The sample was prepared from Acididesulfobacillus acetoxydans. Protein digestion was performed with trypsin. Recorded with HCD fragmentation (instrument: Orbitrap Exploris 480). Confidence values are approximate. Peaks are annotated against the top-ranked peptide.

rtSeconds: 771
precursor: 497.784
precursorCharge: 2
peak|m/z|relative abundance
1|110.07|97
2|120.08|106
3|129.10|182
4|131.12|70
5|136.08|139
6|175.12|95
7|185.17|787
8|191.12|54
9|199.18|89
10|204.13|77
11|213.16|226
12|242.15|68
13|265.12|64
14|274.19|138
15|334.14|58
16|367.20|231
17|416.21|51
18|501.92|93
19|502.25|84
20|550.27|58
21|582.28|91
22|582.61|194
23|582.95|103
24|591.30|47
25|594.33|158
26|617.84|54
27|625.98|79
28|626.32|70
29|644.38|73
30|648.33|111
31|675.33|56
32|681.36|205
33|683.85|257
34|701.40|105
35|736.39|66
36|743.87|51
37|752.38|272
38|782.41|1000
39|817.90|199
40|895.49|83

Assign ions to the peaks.
129.10	y1-H2O
136.08	imm. Y
185.17	a2
204.13	y2
213.16	b2
367.20	y3
594.33	y6
681.36	y7
782.41	y8
895.49	y9

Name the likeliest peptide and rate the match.
VITSGGIYGK (secure, 99%)